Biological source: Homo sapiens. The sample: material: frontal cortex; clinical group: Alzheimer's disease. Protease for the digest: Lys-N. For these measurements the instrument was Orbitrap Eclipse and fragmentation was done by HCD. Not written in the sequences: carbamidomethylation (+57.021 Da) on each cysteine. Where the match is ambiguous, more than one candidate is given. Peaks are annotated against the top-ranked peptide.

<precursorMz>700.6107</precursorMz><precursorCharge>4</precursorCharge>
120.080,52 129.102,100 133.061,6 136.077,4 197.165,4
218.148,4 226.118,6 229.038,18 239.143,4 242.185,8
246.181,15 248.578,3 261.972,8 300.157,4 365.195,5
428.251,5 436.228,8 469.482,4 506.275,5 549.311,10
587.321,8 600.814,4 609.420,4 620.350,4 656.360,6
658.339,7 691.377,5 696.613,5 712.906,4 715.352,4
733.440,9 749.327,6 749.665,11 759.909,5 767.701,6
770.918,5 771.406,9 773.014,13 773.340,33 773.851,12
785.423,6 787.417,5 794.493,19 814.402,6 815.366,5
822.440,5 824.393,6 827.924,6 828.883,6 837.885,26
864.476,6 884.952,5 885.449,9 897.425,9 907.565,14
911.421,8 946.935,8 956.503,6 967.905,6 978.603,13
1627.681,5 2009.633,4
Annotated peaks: 246.18 y2+ +KV | 609.42 y5+ +HLI | 794.49 y7+ +AN | 907.57 y8+ +L | 978.60 y9+ +A | 715.35 y19+++ | 242.19 b2+ +KL | 428.25 b4+ +AD | 656.36 b6+ +ID | 956.50 b9+ +KDG | 600.81 b11++ +ML | 658.34 b12++ +D | 837.89 b15++ +DDE | 911.42 b16++ +F | 946.94 b17++ +A | 814.40 b22+++ | 828.88 b15-H2O++ | 300.16 internal LAD | 365.20 internal NHL | 436.23 internal LANH | 120.08 immonium F
Suggested sequence: KLADIDKDGMLDDDEFALANHLIKV
Confidence: 99%
Modifications: none; Precursor mass error: -0.8 ppm; Bond coverage: 13 of 24; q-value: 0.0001